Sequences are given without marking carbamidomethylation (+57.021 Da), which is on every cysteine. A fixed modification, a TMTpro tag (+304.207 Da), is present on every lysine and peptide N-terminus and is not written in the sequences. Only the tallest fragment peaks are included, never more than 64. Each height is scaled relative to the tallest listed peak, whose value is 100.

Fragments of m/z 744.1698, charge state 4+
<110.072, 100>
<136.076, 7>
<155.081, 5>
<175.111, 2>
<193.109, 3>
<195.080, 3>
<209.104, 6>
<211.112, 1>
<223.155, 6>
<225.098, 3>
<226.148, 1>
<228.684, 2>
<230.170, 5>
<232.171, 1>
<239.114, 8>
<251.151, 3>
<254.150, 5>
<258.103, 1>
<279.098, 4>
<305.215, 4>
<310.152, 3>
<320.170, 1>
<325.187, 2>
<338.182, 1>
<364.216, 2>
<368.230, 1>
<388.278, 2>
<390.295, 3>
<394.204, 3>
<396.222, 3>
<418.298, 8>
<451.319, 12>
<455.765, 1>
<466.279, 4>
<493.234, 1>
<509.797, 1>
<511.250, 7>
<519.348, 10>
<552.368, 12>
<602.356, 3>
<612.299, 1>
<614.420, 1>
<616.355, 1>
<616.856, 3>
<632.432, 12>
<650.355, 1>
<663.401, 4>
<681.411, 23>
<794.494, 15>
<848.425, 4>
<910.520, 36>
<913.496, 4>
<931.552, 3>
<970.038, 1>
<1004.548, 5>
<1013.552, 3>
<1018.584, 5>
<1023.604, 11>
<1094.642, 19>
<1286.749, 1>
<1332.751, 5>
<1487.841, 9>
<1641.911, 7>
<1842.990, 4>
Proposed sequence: LTLYDIAHTPGVAADLSHIETK (99%)
Modifications: only the fixed ones; Formula: C122[13C]14H219N29[15N]4O40; Error: +1.1 ppm; Explained intensity: 86%; Cleavages seen: 16 of 21; From protein: Malate dehydrogenase, mitochondrial (MDH2, P40926); Neutral mass: 2972.650 Da; Order taken from the database: Y4-D5, P10-G11, V12-D15
Annotation: 451.319 is y1; 552.368 is y2; 681.411 is y3; 794.494 is y4; 931.552 is y5; 466.279 is y5++; 1018.584 is y6; 509.797 is y6++; 1487.841 is y11; 1641.911 is y13; 418.298 is b1; 519.348 is b2; 632.432 is b3; 910.520 is b5; 1023.604 is b6; 1094.642 is b7; 616.355 is b8++; 1332.751 is b9; 1842.990 is b15; 663.401 is y3-H2O; 614.420 is b3-H2O; 155.081 is PG internal; 209.104 is AH internal; 223.155 is HI-CO internal; 225.098 is SH internal; 239.114 is HT internal; 251.151 is HI internal; 254.150 is PGV internal; 279.098 is YD internal; 310.152 is AHT internal; 320.170 is LSH-H2O internal; 325.187 is PGVA internal; 338.182 is LSH internal; 396.222 is PGVAA internal; 511.250 is PGVAAD internal; 110.072 is imm. H; 136.076 is imm. Y; 305.215 is intact tag

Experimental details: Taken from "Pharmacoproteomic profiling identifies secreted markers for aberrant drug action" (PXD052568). The sample analysed here came from Homo sapiens. Sample details: strain: HepaRG. Proteolytic enzyme: trypsin.